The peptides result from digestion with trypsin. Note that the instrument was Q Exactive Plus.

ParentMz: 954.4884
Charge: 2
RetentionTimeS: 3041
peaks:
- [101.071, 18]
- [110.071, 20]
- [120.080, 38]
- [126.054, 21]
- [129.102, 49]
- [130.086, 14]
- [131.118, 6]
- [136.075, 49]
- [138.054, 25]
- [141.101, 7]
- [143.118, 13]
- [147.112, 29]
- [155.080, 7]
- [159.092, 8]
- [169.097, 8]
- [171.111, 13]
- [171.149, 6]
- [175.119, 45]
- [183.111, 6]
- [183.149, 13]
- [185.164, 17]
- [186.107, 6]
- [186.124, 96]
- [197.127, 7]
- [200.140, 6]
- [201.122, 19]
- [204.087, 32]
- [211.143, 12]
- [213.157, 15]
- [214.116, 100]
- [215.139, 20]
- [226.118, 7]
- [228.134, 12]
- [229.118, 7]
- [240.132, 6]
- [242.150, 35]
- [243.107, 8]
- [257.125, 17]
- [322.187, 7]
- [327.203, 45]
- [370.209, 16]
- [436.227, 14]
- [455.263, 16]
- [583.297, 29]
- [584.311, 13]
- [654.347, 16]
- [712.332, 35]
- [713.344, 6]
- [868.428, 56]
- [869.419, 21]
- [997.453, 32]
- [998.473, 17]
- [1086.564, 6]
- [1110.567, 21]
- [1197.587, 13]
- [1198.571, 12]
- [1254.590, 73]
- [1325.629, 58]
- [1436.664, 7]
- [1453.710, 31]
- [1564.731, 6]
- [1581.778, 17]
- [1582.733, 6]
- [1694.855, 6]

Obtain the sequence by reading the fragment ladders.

A neutral mass of 1906.962 Da follows from the precursor at m/z 954.4884 with charge 2+.

y ions in order from the C-terminus, measured from water plus a proton (19.018):
y1 175.119: +156.101 = R
y2 322.187: +147.068 = F
y3 436.227: +114.040 = N
y4 583.297: +147.070 = F
y5 712.332: +129.035 = E
y? 868.428: +156.096 = possibly R, or G + V (order not shown)
y? 1110.567: +242.139 = possibly E + L/I, or K + N (order not shown)
y? 1197.587: +87.020 = S
y? 1254.590: +57.003 = G
y? 1325.629: +71.039 = A
From the last y ion to the whole peptide (MH+): 582.34 = a stretch that the mass alone does not identify

With a proton (1.007) as the starting point, the b ladder from the N-terminus reads:
b2 214.116: +213.109 = possibly G + R, or N + V (order not shown)
b3 327.203: +113.087 = L/I
b4 455.263: +128.060 = Q
b6 654.347: +199.084 = possibly A + Q (order not shown)

b 455.263 plus y 1325.629 differs from the neutral mass plus two protons by 128.08 = Q

What the steps support is [gap 213.109]LQQAGS[gap 242.139][gap 156.096]EFNFR; they leave the rest open. Any L could be I.

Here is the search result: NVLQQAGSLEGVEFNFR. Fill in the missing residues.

213.109 Da is NV, whose residues add up to 213.111.
242.139 Da is LE, whose residues add up to 242.127.
156.096 Da is GV, whose residues add up to 156.090.
Its calculated mass is 1906.954 Da, and the precursor gives 1906.962.

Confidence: 99%
Fragment annotation:
101.071 Imm-Q
120.080 Imm-F
175.119 y1
183.111 int SL-H2O
186.124 a2
201.122 int SL
214.116 b2
229.118 int VE
242.150 int LQ
257.125 int QQ
322.187 y2
327.203 b3
370.209 int LQQ
436.227 y3
455.263 b4
583.297 y4
654.347 b6
712.332 y5
868.428 y7
1110.567 y9
1197.587 y10
1254.590 y11
1325.629 y12
1436.664 y13-NH3
1453.710 y13
1564.731 y14-NH3
1581.778 y14
1694.855 y15